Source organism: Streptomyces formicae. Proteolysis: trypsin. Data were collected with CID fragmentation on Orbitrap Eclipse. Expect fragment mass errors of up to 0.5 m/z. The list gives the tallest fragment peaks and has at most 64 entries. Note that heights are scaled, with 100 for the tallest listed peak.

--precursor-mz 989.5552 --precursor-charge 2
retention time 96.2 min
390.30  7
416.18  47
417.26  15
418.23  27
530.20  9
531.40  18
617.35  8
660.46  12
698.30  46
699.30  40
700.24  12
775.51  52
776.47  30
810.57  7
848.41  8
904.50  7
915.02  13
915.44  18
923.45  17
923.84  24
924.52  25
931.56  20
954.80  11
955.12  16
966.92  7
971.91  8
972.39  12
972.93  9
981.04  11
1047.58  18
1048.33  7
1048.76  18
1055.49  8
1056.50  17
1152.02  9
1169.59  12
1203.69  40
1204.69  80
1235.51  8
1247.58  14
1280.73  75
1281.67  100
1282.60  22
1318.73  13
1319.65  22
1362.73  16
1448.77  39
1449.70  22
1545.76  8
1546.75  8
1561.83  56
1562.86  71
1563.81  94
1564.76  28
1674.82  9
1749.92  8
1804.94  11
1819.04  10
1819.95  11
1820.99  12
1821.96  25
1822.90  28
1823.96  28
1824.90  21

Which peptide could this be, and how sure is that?
[+304.2071]-LLEDGVSLTELSIER (confident, 98%)

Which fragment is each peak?
390.30 is a1, 417.26 is y3, 418.23 is b1, 531.40 is b2, 617.35 is y5, 660.46 is b3, 775.51 is b4, 776.47 is b4 M+1, 931.56 is b6, 1047.58 is y9, 1203.69 is y11, 1318.73 is y12, 1561.83 is b12, 1674.82 is b13